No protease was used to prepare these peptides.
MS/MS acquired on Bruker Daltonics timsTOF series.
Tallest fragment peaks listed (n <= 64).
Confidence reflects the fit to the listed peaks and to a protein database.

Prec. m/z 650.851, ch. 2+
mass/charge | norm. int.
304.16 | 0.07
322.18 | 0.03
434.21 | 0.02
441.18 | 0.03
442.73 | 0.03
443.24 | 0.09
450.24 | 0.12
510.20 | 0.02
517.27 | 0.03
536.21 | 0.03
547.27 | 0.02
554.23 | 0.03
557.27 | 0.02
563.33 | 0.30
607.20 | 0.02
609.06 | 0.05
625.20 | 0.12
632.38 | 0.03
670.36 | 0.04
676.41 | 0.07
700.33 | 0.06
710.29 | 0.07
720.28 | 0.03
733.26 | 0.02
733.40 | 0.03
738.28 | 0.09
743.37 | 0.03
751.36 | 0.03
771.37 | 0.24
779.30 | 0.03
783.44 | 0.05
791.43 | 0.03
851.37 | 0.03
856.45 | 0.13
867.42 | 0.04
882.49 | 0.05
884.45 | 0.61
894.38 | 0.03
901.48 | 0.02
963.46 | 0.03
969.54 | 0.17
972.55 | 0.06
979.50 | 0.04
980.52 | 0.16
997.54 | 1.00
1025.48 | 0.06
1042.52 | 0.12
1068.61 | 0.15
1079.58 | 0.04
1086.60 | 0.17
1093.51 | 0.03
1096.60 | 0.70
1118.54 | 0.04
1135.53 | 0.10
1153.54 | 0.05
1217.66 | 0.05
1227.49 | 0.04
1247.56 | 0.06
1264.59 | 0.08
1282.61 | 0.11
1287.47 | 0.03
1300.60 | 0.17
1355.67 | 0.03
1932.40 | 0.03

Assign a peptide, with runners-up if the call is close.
{"DVNSQRALLVW": "99%"}

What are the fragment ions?
304.16 y2; 434.21 b8-NH3++; 442.73 b8++; 700.33 b6; 743.37 a7; 771.37 b7; 856.45 a8; 867.42 b8-NH3; 884.45 b8; 969.54 a9; 972.55 y8; 980.52 b9-NH3; 997.54 b9; 1068.61 a10; 1079.58 b10-NH3; 1086.60 y9; 1096.60 b10